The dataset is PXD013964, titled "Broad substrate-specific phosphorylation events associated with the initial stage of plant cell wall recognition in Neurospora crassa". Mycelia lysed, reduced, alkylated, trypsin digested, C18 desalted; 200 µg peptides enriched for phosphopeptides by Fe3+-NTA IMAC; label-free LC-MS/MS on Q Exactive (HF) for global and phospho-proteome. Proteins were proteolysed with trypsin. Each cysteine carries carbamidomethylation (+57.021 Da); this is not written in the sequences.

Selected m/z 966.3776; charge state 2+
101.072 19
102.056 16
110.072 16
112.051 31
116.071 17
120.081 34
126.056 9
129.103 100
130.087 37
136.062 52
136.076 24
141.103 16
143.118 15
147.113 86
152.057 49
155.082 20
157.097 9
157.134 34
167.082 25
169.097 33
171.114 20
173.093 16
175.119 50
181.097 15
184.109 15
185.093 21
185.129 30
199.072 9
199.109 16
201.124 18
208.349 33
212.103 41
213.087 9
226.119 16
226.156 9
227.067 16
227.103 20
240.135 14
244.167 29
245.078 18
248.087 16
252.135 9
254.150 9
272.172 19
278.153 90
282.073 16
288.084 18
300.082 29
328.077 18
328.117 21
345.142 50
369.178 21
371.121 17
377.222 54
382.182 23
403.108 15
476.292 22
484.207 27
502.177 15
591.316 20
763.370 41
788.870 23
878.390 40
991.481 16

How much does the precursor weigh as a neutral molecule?
It comes to 1930.741 Da, via (m/z − 1.00728) × 2.

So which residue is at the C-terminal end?
K = lysine.

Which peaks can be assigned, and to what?
147.113 y1
278.153 y2
377.222 y3
476.292 y4
591.316 y5
763.370 y7
878.390 y8
991.481 y9
185.129 b2
129.103 y1-18
130.087 y1-17
254.150 b3-98
369.178 b4-98
484.207 b5-98
157.134 a2
288.084 int DGD
403.108 int DGDD
102.056 imm(E)

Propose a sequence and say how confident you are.
* LAS(+79.97)DDEDDLDGDDVVMK: 0.99

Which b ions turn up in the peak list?
b2.

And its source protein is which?
DNA topoisomerase 2 (NCU06338, V5IMJ3), residues 1917 to 1933.

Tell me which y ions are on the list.
y1, y2, y3, y4, y5, y7, y8 and y9.